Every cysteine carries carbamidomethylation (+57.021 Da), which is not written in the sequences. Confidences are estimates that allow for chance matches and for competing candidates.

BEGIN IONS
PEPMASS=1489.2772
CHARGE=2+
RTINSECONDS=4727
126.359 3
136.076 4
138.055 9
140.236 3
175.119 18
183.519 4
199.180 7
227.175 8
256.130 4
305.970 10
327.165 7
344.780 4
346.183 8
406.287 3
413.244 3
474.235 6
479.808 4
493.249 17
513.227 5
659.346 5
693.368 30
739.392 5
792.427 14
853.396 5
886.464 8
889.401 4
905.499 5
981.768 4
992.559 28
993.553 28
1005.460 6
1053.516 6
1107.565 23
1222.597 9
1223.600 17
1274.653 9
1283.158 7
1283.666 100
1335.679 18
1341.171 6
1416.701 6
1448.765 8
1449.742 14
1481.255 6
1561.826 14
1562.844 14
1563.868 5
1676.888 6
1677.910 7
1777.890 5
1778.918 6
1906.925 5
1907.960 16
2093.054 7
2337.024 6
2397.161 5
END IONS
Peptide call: LLADPTGAFGKETDLLLDDSLVSIFGNR (0.99)
Modified residues: none | Elemental formula: C133H213N33O44 | Error: -1.5 ppm | Intensity explained: 59% | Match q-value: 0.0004
Fragment ions: 175.119 (y(1)), 199.180 (a(2)), 227.175 (b(2)), 256.130 (PTG internal), 327.165 (PTGA internal), 346.183 (y(3)), 413.244 (b(4)), 474.235 (PTGAF internal), 493.249 (y(4)), 693.368 (y(6)), 739.392 (b(8)), 792.427 (y(7)), 886.464 (b(9)), 992.559 (y(9)), 1107.565 (y(10)), 1222.597 (y(11)), 1274.653 (y(24)-NH3++), 1283.158 (y(24)++), 1283.666 (b(13)-H2O), 1335.679 (y(12)), 1416.701 (b(14)), 1448.765 (y(13)), 1676.888 (y(15))

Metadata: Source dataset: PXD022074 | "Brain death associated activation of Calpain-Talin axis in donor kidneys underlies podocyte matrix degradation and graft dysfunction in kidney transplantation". The sample derives from Homo sapiens. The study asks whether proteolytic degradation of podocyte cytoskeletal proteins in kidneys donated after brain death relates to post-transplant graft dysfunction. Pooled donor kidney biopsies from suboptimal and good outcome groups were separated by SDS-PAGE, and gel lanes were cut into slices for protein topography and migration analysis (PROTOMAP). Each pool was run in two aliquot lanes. Conditions of this sample: run type: fraction series; material: kidney cortex biopsy, pooled; fraction: gel slice 22. The sample was digested using trypsin. Spectrometer: Q Exactive HF.